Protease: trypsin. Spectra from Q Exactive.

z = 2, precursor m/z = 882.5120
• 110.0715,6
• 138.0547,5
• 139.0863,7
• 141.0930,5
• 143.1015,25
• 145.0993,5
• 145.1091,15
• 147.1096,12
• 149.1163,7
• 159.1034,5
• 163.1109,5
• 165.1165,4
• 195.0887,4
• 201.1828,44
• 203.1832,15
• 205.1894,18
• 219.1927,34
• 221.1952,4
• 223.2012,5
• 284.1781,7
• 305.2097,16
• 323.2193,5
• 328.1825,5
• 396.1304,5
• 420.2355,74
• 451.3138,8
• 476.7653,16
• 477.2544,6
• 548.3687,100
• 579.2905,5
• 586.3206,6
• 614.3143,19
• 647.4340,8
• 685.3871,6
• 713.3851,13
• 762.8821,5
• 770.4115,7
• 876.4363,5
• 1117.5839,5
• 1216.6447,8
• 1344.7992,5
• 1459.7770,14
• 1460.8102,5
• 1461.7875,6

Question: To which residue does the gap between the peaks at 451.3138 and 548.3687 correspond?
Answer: A gap of 97.0549 fits proline (P), residue mass 97.0528.

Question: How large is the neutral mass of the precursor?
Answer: 1763.009 Da = 2 × (m/z − 1.00728).

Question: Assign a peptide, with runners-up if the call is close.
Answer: [iTRAQ8plex]-N[Deamidated]GHVGISFVPK[iTRAQ8plex]
Confidence in the match: confident, 99%
Not ruled out: none close

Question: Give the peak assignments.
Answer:
- 451.31: y1
- 548.37: y2
- 647.43: y3
- 1344.80: y10
- 420.24: b1
- 477.25: b2
- 614.31: b3
- 713.39: b4
- 770.41: b5
- 1117.58: b8
- 1216.64: b9
- 476.77: b7-H2O²⁺
- 586.32: a3
- 685.39: a4
- 110.07: imm(H)
- 305.21: cleaved tag

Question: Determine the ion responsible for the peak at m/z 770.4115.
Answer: Identity of m/z 770.4115: b5 - the first 5 residues (NGHVG), charge 1+.

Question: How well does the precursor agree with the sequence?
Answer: Calculation gives m/z 882.5168, hence an error of -5.5 ppm.

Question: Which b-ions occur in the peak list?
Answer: b1, b2, b3, b4, b5, b8 and b9.

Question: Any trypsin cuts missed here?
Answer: No missed cleavages.